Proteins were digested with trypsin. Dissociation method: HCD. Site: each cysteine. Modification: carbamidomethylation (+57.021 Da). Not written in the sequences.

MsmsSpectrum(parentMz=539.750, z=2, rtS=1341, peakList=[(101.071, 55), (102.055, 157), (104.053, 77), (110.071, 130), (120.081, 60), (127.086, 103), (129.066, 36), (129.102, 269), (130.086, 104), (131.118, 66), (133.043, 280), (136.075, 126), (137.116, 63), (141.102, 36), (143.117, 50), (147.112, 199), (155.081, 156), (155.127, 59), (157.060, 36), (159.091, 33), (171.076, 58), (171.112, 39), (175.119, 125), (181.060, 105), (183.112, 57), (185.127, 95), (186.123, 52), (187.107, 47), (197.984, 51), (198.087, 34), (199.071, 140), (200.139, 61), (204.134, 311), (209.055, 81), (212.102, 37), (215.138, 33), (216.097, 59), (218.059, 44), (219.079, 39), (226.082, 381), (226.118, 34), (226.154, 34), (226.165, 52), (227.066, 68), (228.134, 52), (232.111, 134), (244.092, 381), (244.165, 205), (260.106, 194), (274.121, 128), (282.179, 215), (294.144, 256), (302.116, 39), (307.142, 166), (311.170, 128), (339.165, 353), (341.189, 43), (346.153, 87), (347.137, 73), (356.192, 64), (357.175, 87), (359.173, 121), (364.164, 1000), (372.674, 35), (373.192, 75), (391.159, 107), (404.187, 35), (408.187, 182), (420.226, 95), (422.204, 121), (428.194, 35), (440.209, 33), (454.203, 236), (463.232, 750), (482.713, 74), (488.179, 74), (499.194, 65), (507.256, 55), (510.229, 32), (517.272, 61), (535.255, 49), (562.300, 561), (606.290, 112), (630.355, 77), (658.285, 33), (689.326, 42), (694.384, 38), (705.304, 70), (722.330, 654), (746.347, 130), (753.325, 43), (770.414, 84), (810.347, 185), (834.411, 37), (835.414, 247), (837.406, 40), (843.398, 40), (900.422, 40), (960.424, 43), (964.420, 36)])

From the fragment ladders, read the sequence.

With m/z 539.750 and charge 2+, the precursor has a neutral mass of 1077.485 Da.

y series, read from the C-terminus, starting from water plus a proton (19.018):
y1 147.112: +128.094 = K
y2 204.134: +57.022 = G
y3 364.164: +160.030 = C(+57.02)
y4 463.232: +99.068 = V
y5 562.300: +99.068 = V
y6 722.330: +160.030 = C(+57.02)
y7 835.414: +113.084 = L/I
The whole peptide (MH+) lies 243.08 above the last y ion, matching a gap (could be D + Q, or E + N, in either order)

b series from the N-terminal end, starting value H+ (1.007):
b2 244.092: +243.085 = a gap (could be D + Q, or E + N, or G + W, in either order)
b3 357.175: +113.083 = L/I

Sequence with mass gaps: [243.085 Da]LCVVCGK. L is written for L/I.

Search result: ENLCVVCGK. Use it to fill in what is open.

- EN: calculated 243.086, observed 243.085
Whole peptide: calculated 1077.495 Da, measured 1077.485.

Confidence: fairly high
Annotated peaks:
102.06 a1
129.10 y1-H2O
130.09 y1-NH3
133.04 imm. C(cam)
147.11 y1
186.12 y2-H2O
187.11 y2-NH3
200.14 internal NL-CO
204.13 y2
216.10 a2
218.06 internal CG
226.08 b2-H2O
227.07 b2-NH3
228.13 internal NL
232.11 internal CV-CO
244.09 b2
260.11 internal CV
274.12 internal LC
339.17 b3-H2O
346.15 y3-H2O
347.14 y3-NH3
357.18 b3
359.17 internal CVV
364.16 y3
373.19 internal LCV
463.23 y4
499.19 b4-H2O
562.30 y5
705.30 y6-NH3
722.33 y6
835.41 y7
Likely also present: LGPGM[Oxidation]ADICK, 2+, precursor 539.26. Ions: b2 171.11, y2 307.14, y3 420.23, y4 535.26, y5 606.29, b7 658.29, y6 753.33, y7 810.35, y9 964.42